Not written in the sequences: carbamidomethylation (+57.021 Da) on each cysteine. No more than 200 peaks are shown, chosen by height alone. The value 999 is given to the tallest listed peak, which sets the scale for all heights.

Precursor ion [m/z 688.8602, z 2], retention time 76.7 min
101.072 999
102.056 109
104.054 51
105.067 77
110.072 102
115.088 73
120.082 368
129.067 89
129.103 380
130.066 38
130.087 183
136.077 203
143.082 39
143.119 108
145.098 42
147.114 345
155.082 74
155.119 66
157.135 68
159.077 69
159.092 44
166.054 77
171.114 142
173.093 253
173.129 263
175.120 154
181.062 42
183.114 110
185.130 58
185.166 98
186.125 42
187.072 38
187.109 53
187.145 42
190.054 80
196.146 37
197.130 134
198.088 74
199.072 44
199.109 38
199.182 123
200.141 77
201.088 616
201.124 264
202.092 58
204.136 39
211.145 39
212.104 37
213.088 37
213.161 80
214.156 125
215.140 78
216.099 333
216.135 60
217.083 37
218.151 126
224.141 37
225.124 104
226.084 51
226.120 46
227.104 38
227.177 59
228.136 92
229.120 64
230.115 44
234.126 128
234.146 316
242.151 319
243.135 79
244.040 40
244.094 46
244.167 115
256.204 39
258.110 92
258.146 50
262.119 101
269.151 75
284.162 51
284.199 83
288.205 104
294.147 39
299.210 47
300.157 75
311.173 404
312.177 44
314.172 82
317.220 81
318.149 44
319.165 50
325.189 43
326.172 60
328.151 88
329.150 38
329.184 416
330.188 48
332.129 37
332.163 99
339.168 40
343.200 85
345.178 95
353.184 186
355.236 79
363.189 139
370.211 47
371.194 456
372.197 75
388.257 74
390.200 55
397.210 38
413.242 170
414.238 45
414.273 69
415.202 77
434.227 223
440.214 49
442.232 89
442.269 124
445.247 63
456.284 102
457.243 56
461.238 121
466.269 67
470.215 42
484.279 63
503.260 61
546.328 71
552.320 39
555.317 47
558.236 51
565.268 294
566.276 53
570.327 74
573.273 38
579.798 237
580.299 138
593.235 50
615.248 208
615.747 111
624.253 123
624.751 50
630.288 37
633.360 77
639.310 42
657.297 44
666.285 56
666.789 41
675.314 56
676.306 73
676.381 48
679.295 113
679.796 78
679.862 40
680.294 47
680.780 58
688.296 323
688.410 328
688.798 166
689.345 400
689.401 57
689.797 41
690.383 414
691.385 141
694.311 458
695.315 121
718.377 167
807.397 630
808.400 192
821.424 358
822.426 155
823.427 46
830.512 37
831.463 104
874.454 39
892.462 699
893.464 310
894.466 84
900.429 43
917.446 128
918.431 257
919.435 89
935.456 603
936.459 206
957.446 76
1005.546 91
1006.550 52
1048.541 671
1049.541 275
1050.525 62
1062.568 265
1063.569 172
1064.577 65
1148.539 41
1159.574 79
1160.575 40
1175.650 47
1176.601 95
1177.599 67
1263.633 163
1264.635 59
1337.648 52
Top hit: LSQLQLEMAESK
How sure: 99%
PTMs: none | Mass error: +3.0 ppm | Source protein: Kinesin-like protein KIFC3 (KIFC3, Q9BVG8) | Position in protein: 184-195 | Taxon: Homo sapiens
Peaks accounted for: imm(Q) = 101.072, imm(E) = 102.056, imm(M) = 104.054, y1-H2O = 129.103, y1-NH3 = 130.087, y1 = 147.114, a2 = 173.129, b2-H2O = 183.114, b2 = 201.124, y2-H2O = 216.135, y2 = 234.146, b3-H2O = 311.173, b3-H2O 13C = 312.177, b3 = 329.184, b3 13C = 330.188, int EMA = 332.129, y3-H2O = 345.178, int QLE-H2O = 353.184, int LQL = 355.236, y3 = 363.189, int QLQ = 370.211, int QLE = 371.194, int QLE 13C = 372.197, a4 = 414.273, y4 = 434.227, b4 = 442.269, int SQLQ = 457.243, int LQLE = 484.279, b5-H2O = 552.320, y5 = 565.268, y5 13C = 566.276, b5 = 570.327, y10-H2O^2+ = 579.798, y10-H2O^2+ 13C = 580.299, y6-H2O = 676.306, prec-H2O^2+ = 679.862, y6 = 694.311, y6 13C = 695.315, y7 = 807.397, y7 13C = 808.400, y8-H2O = 917.446, y8-NH3 = 918.431, y8-NH3 13C = 919.435, y8 = 935.456, y8 13C = 936.459, y9 = 1048.541, y9 13C = 1049.541, y10-NH3 = 1159.574, y10-NH3 13C = 1160.575, y10 = 1176.601, y10 13C = 1177.599, y11 = 1263.633, y11 13C = 1264.635

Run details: The sample comes from Homo sapiens. Sample conditions: material: saliva; clinical group: healthy; fraction: 3. enzyme=trypsin. Fragmentation mode: HCD.